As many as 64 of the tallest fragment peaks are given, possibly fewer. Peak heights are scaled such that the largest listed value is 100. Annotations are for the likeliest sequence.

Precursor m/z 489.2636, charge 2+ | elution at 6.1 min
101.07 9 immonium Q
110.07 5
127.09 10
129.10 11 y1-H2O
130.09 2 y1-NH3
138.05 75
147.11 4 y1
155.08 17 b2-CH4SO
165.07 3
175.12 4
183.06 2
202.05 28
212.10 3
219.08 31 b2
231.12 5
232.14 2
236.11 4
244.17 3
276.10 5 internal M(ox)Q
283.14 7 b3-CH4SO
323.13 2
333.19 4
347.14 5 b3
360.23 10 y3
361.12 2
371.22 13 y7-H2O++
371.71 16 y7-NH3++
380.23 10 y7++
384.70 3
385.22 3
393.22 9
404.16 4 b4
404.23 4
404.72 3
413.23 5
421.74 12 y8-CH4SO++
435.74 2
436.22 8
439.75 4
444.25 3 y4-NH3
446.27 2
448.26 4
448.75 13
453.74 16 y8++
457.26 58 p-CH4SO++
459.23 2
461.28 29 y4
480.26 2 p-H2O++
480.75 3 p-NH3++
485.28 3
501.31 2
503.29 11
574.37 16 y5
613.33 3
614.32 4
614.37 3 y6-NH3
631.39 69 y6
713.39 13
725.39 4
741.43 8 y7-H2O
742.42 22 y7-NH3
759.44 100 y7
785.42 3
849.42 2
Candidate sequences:
* AM(ox)QGLTGRK 99%
Modifications: oxidation on M2; Elemental formula: C39H72N14O13S; Share of listed intensity explained: 65%; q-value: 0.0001; From protein: Splicing factor U2AF 65 kDa subunit (U2AF2, P26368); Position in protein: 445-453; Taxon: Homo sapiens; Observed mass: 976.513 Da

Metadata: Origin (species): Homo sapiens. The protease here was trypsin. Data were collected with HCD fragmentation on Q Exactive.